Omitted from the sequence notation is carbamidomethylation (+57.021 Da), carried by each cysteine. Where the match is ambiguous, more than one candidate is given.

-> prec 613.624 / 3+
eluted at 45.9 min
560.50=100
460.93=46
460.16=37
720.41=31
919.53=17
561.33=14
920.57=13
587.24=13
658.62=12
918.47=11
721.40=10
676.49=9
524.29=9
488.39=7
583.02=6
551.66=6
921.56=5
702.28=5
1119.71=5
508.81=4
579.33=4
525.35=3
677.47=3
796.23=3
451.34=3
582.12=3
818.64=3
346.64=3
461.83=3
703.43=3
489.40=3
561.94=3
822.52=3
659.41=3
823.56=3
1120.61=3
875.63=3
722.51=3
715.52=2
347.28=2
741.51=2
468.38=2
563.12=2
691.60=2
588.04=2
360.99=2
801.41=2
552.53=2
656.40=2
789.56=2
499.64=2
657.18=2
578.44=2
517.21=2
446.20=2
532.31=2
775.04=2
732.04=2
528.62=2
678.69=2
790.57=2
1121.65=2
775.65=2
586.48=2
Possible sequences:
  TFQM[+15.9949]PVPM[+15.9949]CNIINGGK (90%)
Calculated mass: 1837.8525 Da
Share of listed intensity explained: 42%
Observed mass: 1837.850 Da
Order not shown by the fragments: T1-M4, P5-V6, P7-M8, N10-I11, I12-K16
Fragment ions:
mz,ion
488.39,y5
715.52,y7
875.63,y8
1119.71,y10
560.50,y10++
658.62,y12++
524.29,b4
720.41,b6
676.49,b11++
489.40,y5 iso1
525.35,b4 iso1
721.40,b6 iso1
1120.61,y10 iso1

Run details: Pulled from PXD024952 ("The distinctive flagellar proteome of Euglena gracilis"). Organism of origin: Euglena gracilis. Proteomic study of the flagella and pellicle of the photosynthetic protist Euglena gracilis. Isolated flagellar and pellicle fractions were each compared with whole cell lysate, three replicates each, to find proteins enriched in each fraction. Sample conditions: strain: Z1; medium: Hutner's medium; material: flagellar fraction. The sample was digested using trypsin. MS/MS on LTQ Orbitrap Velos, fragmentation by CID. Fragment m/z values are accurate only to about 0.5.